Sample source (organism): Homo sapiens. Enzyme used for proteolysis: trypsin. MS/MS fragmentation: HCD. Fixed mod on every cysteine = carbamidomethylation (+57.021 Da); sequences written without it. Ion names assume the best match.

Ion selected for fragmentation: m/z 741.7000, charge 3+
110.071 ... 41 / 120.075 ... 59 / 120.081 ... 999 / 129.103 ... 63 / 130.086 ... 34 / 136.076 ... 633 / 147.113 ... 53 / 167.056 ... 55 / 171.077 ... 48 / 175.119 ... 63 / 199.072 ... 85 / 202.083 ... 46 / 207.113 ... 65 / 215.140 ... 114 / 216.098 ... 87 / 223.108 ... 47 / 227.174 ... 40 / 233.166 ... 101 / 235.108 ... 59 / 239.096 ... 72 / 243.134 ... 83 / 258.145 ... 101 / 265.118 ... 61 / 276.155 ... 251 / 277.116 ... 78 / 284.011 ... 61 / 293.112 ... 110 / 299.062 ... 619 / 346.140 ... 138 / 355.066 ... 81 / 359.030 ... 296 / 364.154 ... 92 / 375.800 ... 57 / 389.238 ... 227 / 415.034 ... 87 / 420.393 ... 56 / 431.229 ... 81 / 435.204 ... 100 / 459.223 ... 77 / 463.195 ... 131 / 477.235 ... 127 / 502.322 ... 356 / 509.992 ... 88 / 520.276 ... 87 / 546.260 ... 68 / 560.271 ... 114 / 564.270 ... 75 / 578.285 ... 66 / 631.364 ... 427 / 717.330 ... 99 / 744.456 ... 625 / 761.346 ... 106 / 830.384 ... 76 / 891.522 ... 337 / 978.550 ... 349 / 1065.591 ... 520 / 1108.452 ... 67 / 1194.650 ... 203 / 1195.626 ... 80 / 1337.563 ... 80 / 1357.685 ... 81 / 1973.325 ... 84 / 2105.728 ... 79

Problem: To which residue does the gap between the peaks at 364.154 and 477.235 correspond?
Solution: A gap of 113.081 fits leucine or isoleucine (L/I), residue mass 113.084.

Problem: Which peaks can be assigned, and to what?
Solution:
120.081: Imm-F
129.103: y1-H2O
130.086: y1-NH3
136.076: Imm-Y
147.113: y1
199.072: b2-H2O
202.083: internal NS
207.113: internal SF-CO
215.140: internal LT
216.098: internal TN
227.174: internal LL
235.108: internal SF
243.134: internal LE
258.145: y2-H2O
265.118: internal YE-CO
276.155: y2
293.112: internal YE
346.140: b3-H2O
364.154: b3
389.238: y3
459.223: b4-H2O
477.235: b4
502.322: y4
560.271: b5-H2O
578.285: b5
631.364: y5
744.456: y6
761.346: b7-H2O
891.522: y7
978.550: y8
1065.591: y9
1357.685: y11

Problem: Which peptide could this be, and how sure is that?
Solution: ESFLTNSSYESSFLELLEK (prob. 90%)